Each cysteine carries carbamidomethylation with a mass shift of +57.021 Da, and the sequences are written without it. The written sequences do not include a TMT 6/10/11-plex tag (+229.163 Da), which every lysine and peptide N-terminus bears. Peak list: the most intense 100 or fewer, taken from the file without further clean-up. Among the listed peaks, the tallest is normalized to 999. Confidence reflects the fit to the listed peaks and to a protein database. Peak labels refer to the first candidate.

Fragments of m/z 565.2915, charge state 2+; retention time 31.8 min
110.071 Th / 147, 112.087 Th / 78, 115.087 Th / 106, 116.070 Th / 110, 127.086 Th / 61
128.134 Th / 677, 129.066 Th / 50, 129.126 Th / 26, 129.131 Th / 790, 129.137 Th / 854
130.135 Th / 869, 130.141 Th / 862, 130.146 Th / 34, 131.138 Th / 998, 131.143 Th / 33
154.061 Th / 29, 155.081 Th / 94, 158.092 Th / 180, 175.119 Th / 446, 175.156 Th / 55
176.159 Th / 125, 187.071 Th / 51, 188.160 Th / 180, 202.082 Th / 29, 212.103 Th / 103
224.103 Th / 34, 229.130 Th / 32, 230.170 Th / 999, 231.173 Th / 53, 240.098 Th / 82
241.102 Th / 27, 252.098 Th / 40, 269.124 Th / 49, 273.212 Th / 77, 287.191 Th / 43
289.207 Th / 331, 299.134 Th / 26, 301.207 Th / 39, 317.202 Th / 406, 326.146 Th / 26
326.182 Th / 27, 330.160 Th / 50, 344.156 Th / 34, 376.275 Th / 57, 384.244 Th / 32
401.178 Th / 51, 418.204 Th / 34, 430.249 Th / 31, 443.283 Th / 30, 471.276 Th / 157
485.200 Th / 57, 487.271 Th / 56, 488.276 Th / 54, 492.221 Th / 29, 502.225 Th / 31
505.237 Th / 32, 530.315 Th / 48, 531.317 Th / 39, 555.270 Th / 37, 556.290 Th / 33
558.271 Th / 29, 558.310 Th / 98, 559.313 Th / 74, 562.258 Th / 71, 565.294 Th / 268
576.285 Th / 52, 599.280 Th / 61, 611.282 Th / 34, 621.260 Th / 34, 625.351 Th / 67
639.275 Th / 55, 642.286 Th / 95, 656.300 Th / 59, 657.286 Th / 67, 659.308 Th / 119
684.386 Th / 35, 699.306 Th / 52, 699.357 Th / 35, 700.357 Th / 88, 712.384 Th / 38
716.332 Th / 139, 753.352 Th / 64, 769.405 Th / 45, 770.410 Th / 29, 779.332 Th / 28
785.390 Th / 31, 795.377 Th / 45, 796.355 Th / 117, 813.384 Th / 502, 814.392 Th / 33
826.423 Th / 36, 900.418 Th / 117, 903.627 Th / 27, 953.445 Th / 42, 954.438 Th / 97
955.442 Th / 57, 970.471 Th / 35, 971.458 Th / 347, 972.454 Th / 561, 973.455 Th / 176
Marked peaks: 175.119 y1+; 418.204 y4+; 505.237 y5+; 562.258 y6+; 659.308 y7+; 330.160 y7++; 716.332 y8+; 813.384 y9+; 317.202 b1+; 471.276 b3+; 625.351 b5+; 712.384 b6+; 769.405 b7+; 826.423 b8+; 158.092 y1-NH3+; 344.156 y3-NH3+; 401.178 y4-NH3+; 642.286 y7-NH3+; 699.306 y8-NH3+; 795.377 y9-H2O+; 796.355 y9-NH3+; 289.207 a1+; 443.283 a3+; 684.386 a6+; 556.290 prec-H2O++; 565.294 prec++; 202.082 int. GSG; 212.103 int. GPG; 299.134 int. GPGS; 485.200 int. PGSGGE; 112.087 R-NH3 immonium; 230.170 tag ion; 128.134 reporter ion; 129.126 reporter ion; 129.131 reporter ion; 129.137 reporter ion; 130.135 reporter ion; 130.141 reporter ion; 130.146 reporter ion; 131.138 reporter ion; 131.143 reporter ion; 231.173 tag ion 13C; 770.410 b7+ 13C; 814.392 y9+ 13C
Likeliest peptide: SPGPGSGGER [0.99]
Modified residues: only the fixed ones; Chemical formula: C43[13C]4H77N14[15N]O17; Calculated monoisotopic mass: 1128.5726 Da; Precursor error: -3.7 ppm; Bond coverage: 9 of 9; From protein: Integrator complex assembly factor WDR73 (WDR73, Q6P4I2); Position in protein: 216-225; Taxon: Homo sapiens; Order not fixed by the main ion series: none

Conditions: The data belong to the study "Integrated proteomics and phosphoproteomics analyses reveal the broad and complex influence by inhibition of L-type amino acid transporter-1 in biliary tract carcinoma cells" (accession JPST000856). The biological source of the sample is Homo sapiens. The sample: strain: KKU-100; material: biliary tract cancer cells; extract: whole proteome. Proteins were proteolysed with trypsin. The measurements were made on Q Exactive.